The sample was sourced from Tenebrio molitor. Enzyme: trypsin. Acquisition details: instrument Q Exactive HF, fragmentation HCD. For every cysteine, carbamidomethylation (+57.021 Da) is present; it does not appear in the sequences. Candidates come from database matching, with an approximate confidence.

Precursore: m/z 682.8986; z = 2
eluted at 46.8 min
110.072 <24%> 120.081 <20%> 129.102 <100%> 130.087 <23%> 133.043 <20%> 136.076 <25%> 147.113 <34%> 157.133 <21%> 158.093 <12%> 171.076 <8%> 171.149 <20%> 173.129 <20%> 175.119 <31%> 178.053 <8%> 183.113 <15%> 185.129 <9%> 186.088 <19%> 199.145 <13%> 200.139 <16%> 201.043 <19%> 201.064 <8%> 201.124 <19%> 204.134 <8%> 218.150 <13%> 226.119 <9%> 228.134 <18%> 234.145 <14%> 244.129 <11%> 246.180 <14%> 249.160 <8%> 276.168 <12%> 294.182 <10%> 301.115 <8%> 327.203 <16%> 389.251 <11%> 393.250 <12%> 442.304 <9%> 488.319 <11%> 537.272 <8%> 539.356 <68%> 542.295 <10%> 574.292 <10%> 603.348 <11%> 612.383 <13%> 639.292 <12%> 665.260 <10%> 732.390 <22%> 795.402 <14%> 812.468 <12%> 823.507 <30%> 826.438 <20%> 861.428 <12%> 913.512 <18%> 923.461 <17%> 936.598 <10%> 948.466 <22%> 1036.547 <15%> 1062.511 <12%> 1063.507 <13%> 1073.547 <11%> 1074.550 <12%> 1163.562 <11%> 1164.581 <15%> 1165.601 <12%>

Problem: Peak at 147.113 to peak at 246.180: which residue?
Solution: The gap amounts to 99.067; the matching residue is valine (V) at residue mass 99.068.

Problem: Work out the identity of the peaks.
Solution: 147.113 y1 | 246.180 y2 | 442.304 y4 | 539.356 y5 | 823.507 y8 | 936.598 y9 | 186.088 b2 | 301.115 b3 | 542.295 b5 | 826.438 b8 | 129.102 y1-H2O | 130.087 y1-NH3 | 158.093 a2 | 294.182 internal VPP | 393.250 internal VPPV

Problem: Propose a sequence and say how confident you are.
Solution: NADKLGQVPPVVK, probability 99%
Probably co-isolated: LSTNSEEDVITR/2 at m/z 682.34, with 175.119 y1 | 201.124 b2 | 276.168 y2 | 389.251 y3 | 488.319 y4 | 603.348 y5 | 732.390 y6 | 861.428 y7 | 948.466 y8 | 1062.511 y9 | 1163.562 y10